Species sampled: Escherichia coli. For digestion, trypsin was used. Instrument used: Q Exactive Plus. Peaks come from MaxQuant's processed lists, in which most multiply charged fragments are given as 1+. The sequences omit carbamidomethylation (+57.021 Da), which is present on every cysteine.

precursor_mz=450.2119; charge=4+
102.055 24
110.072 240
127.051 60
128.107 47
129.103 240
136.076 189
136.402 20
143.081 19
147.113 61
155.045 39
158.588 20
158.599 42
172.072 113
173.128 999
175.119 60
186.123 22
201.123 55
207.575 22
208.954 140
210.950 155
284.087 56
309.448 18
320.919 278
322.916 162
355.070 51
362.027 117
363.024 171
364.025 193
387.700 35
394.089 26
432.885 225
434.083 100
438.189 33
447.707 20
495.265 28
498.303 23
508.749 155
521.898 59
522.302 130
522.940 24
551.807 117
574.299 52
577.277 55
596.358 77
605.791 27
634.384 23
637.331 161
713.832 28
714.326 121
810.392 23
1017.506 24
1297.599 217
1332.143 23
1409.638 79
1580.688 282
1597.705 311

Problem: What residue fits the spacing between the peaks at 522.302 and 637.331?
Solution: Between the peaks lies a gap of 115.029, matching aspartate (D), for which the residue mass is 115.027.

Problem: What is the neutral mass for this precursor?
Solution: 1796.818 Da [(m/z − 1.00728) × 4].

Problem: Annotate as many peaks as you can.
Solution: 102.06 = Imm-E; 110.07 = Imm-H; 136.08 = Imm-Y; 172.07 = int. GN; 173.13 = a2; 175.12 = y1; 201.12 = b2; 387.70 = y6^2; 508.75 = y9^2; 522.30 = y4; 577.28 = y10^2; 605.79 = y11^2; 637.33 = y5; 713.83 = y13^2; 1297.60 = y12; 1409.64 = y13-NH3; 1580.69 = y15-NH3; 1597.71 = y15

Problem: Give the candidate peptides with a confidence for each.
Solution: {"SLGNESGHGANHDALYR": "99%"}